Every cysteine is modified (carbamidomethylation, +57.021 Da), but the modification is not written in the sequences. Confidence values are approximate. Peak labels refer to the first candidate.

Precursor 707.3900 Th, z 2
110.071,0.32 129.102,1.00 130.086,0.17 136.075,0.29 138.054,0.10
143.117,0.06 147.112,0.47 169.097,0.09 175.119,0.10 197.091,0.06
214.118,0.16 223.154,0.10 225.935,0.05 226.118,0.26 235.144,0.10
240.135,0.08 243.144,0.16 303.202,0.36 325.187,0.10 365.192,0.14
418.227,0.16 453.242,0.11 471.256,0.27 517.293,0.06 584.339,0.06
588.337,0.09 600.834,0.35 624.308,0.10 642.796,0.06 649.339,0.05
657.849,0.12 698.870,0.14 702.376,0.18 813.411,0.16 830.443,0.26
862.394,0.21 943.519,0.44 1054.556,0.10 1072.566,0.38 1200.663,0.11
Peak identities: 147.112 -> y1 +K, 303.202 -> y3 +GV, 418.227 -> y4 +N[Deamidated], 517.293 -> y5 +V, 588.337 -> y6 +A, 702.376 -> y7 +N, 830.443 -> y8 +Q, 943.519 -> y9 +I, 1072.566 -> y10 +E, 1200.663 -> y11 +K, 600.834 -> y11++, 657.849 -> y12++ +N, 214.118 -> b2 +VN, 471.256 -> b4 +KE, 584.339 -> b5 +I, 129.102 -> y1-H2O, 130.086 -> y1-NH3, 813.411 -> y8-NH3, 1054.556 -> y10-H2O, 649.339 -> y12-NH3++, 197.091 -> b2-NH3, 325.187 -> b3-NH3, 453.242 -> b4-H2O, 698.870 -> prec-NH3++, 243.144 -> int(NK)
Best hit: VNKEIQNAVN[Deamidated]GVK
Chance of being right: 99%
Other contenders: nothing close
Mods: deamidation on N10
Molecular formula: C60H104N18O21
Monoisotopic mass: 1412.7623 Da
Explained intensity: 73%
Bonds covered: 11 of 12
From protein: Clusterin (CLU, P10909)
Protein's organism: Homo sapiens
Stretches of unproven order: G11-V12

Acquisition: The sample material stems from Homo sapiens. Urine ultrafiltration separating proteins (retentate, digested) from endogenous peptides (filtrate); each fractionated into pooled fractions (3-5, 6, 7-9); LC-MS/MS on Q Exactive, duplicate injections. Experimental condition: material: urine; clinical group: healthy; extract: protein fraction (ultrafiltration retentate, digested); fraction: fraction 6; method: LC-MS/MS, Q Exactive. Frag. method: HCD.